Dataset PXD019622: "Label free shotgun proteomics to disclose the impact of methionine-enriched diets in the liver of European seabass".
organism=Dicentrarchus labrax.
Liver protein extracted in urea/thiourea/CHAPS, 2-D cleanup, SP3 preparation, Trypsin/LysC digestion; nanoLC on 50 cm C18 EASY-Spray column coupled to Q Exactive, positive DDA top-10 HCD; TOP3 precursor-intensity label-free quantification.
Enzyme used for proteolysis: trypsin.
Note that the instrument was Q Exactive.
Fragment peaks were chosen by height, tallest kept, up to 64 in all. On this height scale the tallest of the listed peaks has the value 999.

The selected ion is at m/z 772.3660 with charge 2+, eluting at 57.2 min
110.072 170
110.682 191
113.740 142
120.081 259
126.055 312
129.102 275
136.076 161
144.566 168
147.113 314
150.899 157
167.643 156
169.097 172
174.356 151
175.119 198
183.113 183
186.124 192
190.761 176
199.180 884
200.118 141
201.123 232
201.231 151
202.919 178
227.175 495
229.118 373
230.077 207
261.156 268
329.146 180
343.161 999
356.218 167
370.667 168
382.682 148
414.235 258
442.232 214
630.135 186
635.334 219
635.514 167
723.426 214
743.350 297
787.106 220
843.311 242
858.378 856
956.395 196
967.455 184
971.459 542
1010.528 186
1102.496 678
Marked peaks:
- y1, 147.11
- y6, 743.35
- y7, 858.38
- y8, 971.46
- y9, 1102.50
- b2, 229.12
- b3, 343.16
- b4, 442.23
- y1-H2O, 129.10
- a2, 201.12
- a4, 414.24
- int. DNV, 329.15
- immonium H, 110.07
Possible identities:
  LDNVMLDC[+57.0215]EGHIK (confident, 99%)
Monoisotopic mass: 1542.7170 Da | Intensity explained: 43% | Backbone bonds with an ion: 7 of 12 | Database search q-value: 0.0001